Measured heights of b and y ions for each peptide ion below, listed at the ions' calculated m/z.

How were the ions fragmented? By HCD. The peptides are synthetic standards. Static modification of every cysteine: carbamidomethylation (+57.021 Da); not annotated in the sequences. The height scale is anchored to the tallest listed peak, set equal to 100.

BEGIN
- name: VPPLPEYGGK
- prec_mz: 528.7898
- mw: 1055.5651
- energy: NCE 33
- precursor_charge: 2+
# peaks
147.1128:3 "y1"
197.1284:20 "b2"
204.1343:1 "y2"
261.1557:5 "y3"
294.1812:1 "b3"
325.6609:6 "y6^2"
424.2191:17 "y4"
430.7292:7 "y8^2"
553.2617:3 "y5"
650.3144:100 "y6"
763.3985:7 "y7"
860.4512:52 "y8"
END

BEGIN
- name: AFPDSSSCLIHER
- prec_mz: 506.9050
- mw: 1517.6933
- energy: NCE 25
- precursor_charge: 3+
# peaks
175.1190:3 "y1"
219.1128:9 "b2"
304.1616:3 "y2"
441.2205:7 "y3"
544.7613:13 "y9^2"
554.3045:4 "y4"
602.2748:13 "y10^2"
650.8011:100 "y11^2"
667.3886:1 "y5"
827.4193:1 "y6"
914.4512:1 "y7"
1088.5153:3 "y9"
END

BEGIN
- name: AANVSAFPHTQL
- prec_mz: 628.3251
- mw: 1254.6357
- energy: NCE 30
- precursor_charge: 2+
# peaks
143.0815:23 "b2"
257.1244:92 "b3"
356.1928:18 "b4"
361.2082:5 "y3"
443.2249:6 "b5"
498.2671:18 "y4"
500.2665:1 "y9^2"
514.2620:3 "b6"
557.2880:1 "y10^2"
595.3198:89 "y5"
661.3304:2 "b7"
742.3882:28 "y6"
813.4254:25 "y7"
900.4574:100 "y8"
999.5258:15 "y9"
1113.5687:5 "y10"
END

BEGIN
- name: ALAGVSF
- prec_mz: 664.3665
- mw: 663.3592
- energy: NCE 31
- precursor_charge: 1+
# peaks
166.0863:6 "y1"
185.1284:44 "b2"
253.1183:81 "y2"
256.1656:22 "b3"
313.1870:100 "b4"
409.2082:4 "y4"
412.2554:25 "b5"
480.2453:8 "y5"
499.2875:9 "b6"
END

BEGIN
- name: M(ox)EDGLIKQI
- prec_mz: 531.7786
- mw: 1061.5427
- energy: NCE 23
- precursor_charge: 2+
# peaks
132.1019:23 "y1"
260.1605:49 "y2"
277.0853:50 "b2"
388.2554:100 "y3"
392.1122:26 "b3"
402.2020:2 "b7^2"
449.1337:9 "b4"
466.2313:99 "b8^2"
501.3395:44 "y4"
562.2177:53 "b5"
614.4236:7 "y5"
671.4450:30 "y6"
675.3018:88 "b6"
786.4720:59 "y7"
803.3968:59 "b7"
915.5146:10 "y8"
931.4553:42 "b8"
END

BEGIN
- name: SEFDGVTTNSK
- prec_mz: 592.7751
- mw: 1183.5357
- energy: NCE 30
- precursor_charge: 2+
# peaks
147.1128:12 "y1"
217.0819:100 "b2"
234.1448:8 "y2"
348.1878:14 "y3"
364.1503:6 "b3"
449.2354:19 "y4"
479.1772:5 "b4"
484.7378:6 "y9^2"
550.2831:77 "y5"
649.3515:10 "y6"
706.3730:74 "y7"
821.4000:73 "y8"
968.4683:83 "y9"
END

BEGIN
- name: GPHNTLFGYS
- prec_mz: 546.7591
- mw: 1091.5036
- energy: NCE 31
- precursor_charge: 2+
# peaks
106.0499:31 "y1"
155.0815:5 "b2"
269.1132:50 "y2"
292.1404:6 "b3"
326.1347:7 "y3"
384.1954:2 "b7^2"
406.1833:6 "b4"
412.7061:5 "b8^2"
473.2031:6 "y4"
494.2378:4 "b9^2"
507.2310:9 "b5"
620.3151:23 "b6"
767.3835:31 "b7"
824.4050:100 "b8"
987.4683:18 "b9"
END

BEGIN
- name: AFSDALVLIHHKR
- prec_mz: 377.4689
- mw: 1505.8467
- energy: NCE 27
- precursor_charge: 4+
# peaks
175.1190:20 "y1"
219.1128:14 "b2"
220.6400:5 "y3^2"
289.1695:76 "y4^2"
303.2139:12 "y2"
306.1448:2 "b3"
345.7115:56 "y5^2"
402.2536:96 "y6^2"
421.1718:14 "b4"
440.2728:47 "y3"
451.7878:100 "y7^2"
492.2089:23 "b5"
508.3298:16 "y8^2"
543.8484:16 "y9^2"
577.3317:67 "y4"
601.3618:9 "y10^2"
605.2930:7 "b6"
644.8779:8 "y11^2"
690.4158:28 "y5"
803.4999:13 "y6"
902.5683:4 "y7"
END

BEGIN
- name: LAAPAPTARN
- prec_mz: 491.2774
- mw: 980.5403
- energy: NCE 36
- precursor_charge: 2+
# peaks
185.1284:63 "b2"
256.1656:7 "b3"
279.6534:37 "y5^2"
289.1619:1 "y2"
315.1719:3 "y6^2"
353.2183:1 "b4"
360.1990:4 "y3"
363.6983:12 "y7^2"
399.2169:2 "y8^2"
461.2467:11 "y4"
558.2994:100 "y5"
629.3365:30 "y6"
726.3893:70 "y7"
797.4265:14 "y8"
868.4636:9 "y9"
END

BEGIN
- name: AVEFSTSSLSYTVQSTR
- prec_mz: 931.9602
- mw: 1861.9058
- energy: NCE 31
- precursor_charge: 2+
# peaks
171.1128:98 "b2"
175.1190:22 "y1"
276.1666:10 "y2"
300.1554:75 "b3"
363.1987:33 "y3"
491.2572:32 "y4"
534.2559:10 "b5"
590.3256:21 "y5"
635.3035:3 "b6"
691.3734:53 "y6"
722.3356:3 "b7"
809.3676:2 "b8"
854.4366:67 "y7"
941.4687:100 "y8"
1054.5527:32 "y9"
1141.5848:44 "y10"
1228.6168:50 "y11"
1329.6644:27 "y12"
1416.6965:34 "y13"
1563.7649:6 "y14"
END

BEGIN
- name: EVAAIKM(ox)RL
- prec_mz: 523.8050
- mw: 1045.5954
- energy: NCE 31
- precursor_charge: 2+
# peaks
229.1183:86 "b2"
300.1554:30 "b3"
371.1925:25 "b4"
374.2309:26 "y6^2"
409.7495:100 "y7^2"
458.2577:27 "b8^2"
459.2837:32 "y8^2"
563.3334:49 "y4"
676.4174:32 "y5"
747.4545:34 "y6"
818.4917:77 "y7"
END

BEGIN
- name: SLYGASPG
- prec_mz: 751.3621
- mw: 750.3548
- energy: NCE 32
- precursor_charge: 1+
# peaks
173.0921:100 "y2"
201.1234:25 "b2"
260.1241:65 "y3"
364.1867:14 "b3"
421.2082:14 "b4"
492.2453:20 "b5"
579.2773:12 "b6"
END

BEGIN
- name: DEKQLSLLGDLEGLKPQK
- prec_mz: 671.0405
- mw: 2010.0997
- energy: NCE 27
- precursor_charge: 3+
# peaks
147.1128:67 "y1"
335.7159:33 "y6^2"
372.2242:100 "y3"
400.2372:33 "y7^2"
501.2303:33 "b4"
514.2928:33 "y9^2"
542.8035:67 "y10^2"
550.2852:33 "b10^2"
599.3455:67 "y11^2"
614.3144:67 "b5"
699.4036:100 "y13^2"
755.9456:100 "y14^2"
799.4672:100 "y7"
814.4305:100 "b7"
819.9749:100 "y15^2"
1084.5997:100 "y10"
1099.5630:67 "b10"
END